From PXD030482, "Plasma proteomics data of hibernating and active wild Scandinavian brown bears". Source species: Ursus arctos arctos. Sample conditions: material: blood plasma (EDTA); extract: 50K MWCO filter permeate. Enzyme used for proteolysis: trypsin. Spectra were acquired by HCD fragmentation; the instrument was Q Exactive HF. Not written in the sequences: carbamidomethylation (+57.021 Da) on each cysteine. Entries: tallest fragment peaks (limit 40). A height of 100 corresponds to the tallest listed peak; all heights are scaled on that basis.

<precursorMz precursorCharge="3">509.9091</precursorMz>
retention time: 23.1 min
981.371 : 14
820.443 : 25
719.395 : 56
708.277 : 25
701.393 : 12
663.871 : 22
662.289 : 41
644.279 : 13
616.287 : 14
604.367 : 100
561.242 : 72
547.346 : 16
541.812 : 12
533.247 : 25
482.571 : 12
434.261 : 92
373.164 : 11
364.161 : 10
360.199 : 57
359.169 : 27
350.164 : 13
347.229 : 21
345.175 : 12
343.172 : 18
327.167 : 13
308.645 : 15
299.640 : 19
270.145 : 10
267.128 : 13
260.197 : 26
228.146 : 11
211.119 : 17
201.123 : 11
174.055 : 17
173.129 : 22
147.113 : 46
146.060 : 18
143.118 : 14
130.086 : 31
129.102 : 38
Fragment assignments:
y1	147.113
y2	260.197
y3	347.229
y4	434.261
y5	547.346
y6	604.367
y7	719.395
y7 2+	360.199
y8	820.443
b2	228.146
b3	343.172
b4	561.242
b5	708.277
b8	981.371
y1-H2O	129.102
y1-NH3	130.086
b2-NH3	211.119
b5-CH4SO	644.279
a4	533.247
internal IS-CO	173.129
internal IS	201.123
internal GISS	345.175
What it could be:
1. ARDW(diox)M(ox)TDGISSLK (high, 90%)
Modifications: dioxidation on W4 and oxidation on M5
Chemical formula: C63H102N18O24S
Theoretical neutral mass: 1526.7035 Da
Mass error: +1.3 ppm
Matched intensity: 72%
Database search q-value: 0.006
Measured neutral mass: 1526.705 Da
Residues the ladder does not order: A1-R2